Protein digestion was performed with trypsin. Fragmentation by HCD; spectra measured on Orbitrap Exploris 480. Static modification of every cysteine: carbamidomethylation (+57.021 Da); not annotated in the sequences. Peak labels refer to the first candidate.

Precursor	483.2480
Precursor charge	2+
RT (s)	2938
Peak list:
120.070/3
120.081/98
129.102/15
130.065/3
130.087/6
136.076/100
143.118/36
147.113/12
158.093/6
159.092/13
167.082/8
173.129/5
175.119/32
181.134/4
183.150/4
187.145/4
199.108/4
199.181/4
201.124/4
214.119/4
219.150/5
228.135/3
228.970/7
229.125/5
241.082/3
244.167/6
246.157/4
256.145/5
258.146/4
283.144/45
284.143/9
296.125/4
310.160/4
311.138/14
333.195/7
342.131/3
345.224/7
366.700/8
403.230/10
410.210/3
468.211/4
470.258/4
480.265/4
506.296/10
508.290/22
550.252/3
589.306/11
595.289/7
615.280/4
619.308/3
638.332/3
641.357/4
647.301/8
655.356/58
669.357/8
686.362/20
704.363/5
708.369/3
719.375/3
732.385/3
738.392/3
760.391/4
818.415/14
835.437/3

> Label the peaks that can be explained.
| m/z | ion |
|---|---|
| 175.119 | y1+ +R |
| 246.157 | y2+ +A |
| 345.224 | y3+ +V |
| 508.290 | y4+ +Y |
| 655.356 | y5+ +F |
| 818.415 | y6+ +Y |
| 311.138 | b2+ +FY |
| 158.093 | y1-NH3+ |
| 638.332 | y5-NH3+ |
| 283.144 | a2+ |
| 410.210 | int. FYV |
| 120.081 | F immonium |
| 136.076 | Y immonium |

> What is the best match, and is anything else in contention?
  FYFYVAR | 0.99

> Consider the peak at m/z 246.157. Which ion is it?
m/z 246.157 is due to y2+, that is, the last 2 residues (AR), charge 1+.

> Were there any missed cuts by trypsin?
The peptide contains none.